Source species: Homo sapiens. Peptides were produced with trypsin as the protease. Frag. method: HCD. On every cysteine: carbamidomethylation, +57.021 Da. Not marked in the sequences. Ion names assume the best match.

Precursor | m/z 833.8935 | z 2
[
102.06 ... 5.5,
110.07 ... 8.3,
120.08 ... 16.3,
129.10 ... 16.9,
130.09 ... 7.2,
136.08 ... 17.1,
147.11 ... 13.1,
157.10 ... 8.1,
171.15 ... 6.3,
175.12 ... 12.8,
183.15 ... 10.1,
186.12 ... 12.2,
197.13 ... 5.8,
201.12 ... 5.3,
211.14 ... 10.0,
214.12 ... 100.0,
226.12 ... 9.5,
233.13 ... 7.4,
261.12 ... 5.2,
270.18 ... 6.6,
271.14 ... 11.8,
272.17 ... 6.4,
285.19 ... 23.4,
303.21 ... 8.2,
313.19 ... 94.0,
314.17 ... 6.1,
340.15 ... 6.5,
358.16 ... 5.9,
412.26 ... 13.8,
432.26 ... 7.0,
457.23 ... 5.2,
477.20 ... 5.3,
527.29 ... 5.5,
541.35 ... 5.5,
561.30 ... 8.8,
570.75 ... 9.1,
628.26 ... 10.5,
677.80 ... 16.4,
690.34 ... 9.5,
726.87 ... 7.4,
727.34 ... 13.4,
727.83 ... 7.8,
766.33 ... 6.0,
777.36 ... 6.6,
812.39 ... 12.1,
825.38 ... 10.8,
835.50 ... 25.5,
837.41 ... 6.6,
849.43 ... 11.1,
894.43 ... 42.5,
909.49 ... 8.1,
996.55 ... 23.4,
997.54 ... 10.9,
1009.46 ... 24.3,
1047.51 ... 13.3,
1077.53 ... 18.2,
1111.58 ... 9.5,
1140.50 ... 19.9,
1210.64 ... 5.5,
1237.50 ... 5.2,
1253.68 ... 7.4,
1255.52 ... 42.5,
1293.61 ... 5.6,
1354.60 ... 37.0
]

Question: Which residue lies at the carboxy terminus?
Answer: Lysine, written K.

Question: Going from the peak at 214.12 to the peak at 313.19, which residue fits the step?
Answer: Measured gap 99.07 versus residue mass 99.07: a match to valine (V).

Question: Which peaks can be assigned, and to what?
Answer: y1 at 147.11; y2 at 303.21; y3 at 432.26; y4 at 561.30; y5 at 690.34; y6 at 837.41; y7 at 894.43; y8 at 1009.46; y9 at 1140.50; y9²⁺ at 570.75; y10 at 1255.52; y10²⁺ at 628.26; y11 at 1354.60; y11²⁺ at 677.80; b2 at 214.12; b3 at 313.19; b4 at 412.26; y1-H2O at 129.10; y1-NH3 at 130.09; a2 at 186.12; a3 at 285.19; precursor-NH3²⁺ at 825.38; immonium E at 102.06; immonium F at 120.08

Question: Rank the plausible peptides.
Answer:
#1 (+43.01)-GLVVDMDGFEEERK (0.99)
Looks chimeric with: ELDVVDPDGSVPVGLR/2 at m/z 833.94, with y1 at 175.12; b3 at 358.16; b4 at 457.23; y5 at 541.35; y10 at 996.55; y11 at 1111.58; y12 at 1210.64